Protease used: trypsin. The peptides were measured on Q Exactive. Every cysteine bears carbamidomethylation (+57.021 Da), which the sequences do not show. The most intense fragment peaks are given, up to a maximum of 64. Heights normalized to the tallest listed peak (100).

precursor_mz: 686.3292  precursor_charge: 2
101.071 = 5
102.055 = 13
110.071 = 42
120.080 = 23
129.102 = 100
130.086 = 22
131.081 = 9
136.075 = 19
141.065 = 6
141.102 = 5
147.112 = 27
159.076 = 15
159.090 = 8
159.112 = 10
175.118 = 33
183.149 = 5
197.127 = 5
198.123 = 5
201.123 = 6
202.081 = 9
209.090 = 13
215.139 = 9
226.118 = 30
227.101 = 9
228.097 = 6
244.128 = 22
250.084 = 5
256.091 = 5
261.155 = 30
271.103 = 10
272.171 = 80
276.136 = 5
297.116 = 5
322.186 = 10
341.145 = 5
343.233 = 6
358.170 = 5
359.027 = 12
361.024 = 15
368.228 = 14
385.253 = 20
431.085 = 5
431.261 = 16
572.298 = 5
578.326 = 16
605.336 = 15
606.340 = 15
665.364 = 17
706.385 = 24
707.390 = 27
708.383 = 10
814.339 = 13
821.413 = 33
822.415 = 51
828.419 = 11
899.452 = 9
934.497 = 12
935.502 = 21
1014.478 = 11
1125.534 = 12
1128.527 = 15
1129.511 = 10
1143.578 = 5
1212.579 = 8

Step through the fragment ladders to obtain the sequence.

The precursor's neutral mass is 1370.644 Da, given m/z 686.3292 and charge 2+.

y series read C-terminus first; origin at water plus a proton (19.018):
y1 147.112: +128.094 = K
y2 261.155: +114.043 = N
y4 431.261: +170.106 = perhaps A + V, or G + L/I (order unknown)
y5 578.326: +147.065 = F
y6 665.364: +87.038 = S
y7 828.419: +163.055 = Y
y8 899.452: +71.033 = A
y9 1014.478: +115.026 = D
y10 1128.527: +114.049 = N
Taking the last y ion from MH+ leaves 243.12 = perhaps D + K, or R + S (order unknown)

b series | from N-terminus | start H+ (1.007):
b2 244.128: +243.121 = perhaps D + K, or G + W, or R + S (order unknown)
b3 358.170: +114.042 = N

So far the sequence reads <gap 243.121>NDAYSF<gap 170.106>NK, with masses in place of the unread parts.

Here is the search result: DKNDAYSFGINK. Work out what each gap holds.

- DK: calculated 243.122, observed 243.121
- GI: calculated 170.106, observed 170.106
Whole peptide: calculated 1370.647 Da, measured 1370.644.

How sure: 0.99
Interpreted peaks: 120.080: imm. F, 129.102: y1-18, 130.086: y1-17, 136.075: imm. Y, 147.112: y1, 226.118: b2-18, 227.101: b2-17, 244.128: b2, 261.155: y2, 341.145: b3-17, 358.170: b3, 431.261: y4, 578.326: y5, 665.364: y6, 828.419: y7, 899.452: y8, 1014.478: y9, 1128.527: y10